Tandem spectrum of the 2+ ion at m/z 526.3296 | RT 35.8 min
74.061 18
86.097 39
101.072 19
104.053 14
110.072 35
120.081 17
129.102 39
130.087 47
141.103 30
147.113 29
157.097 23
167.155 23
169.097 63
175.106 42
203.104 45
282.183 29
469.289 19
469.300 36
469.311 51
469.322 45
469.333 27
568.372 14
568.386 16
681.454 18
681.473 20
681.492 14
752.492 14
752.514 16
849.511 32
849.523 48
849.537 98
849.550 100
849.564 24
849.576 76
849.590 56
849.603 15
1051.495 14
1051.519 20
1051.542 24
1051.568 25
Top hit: TTPAIVPPKK, secure, 99%
Modifications: none | Error: +0.9 ppm | Intensity explained: 37% | Backbone bonds with an ion: 6 of 9 | Protein match: Probable helicase senataxin (SETX, Q7Z333) | Protein positions: 1264-1273 | Measured neutral mass: 1050.645 Da | Order taken from the database: P7-K9
Peak identities:
* 74.061 = a1
* 86.097 = imm L/I
* 129.102 = y1-H2O
* 130.087 = y1-NH3
* 147.113 = y1
* 175.106 = a2
* 203.104 = b2
* 282.183 = internal PAI
* 469.311 = y4
* 568.386 = y5
* 681.473 = y6
* 752.492 = y7
* 849.550 = y8

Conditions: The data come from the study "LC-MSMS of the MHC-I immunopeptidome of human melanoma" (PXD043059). The biological source of the sample is Homo sapiens. Sample details: extract: MHC class I immunoprecipitated peptides. A protease was not used on the sample before the peptides were measured. Instrument = orbitrap.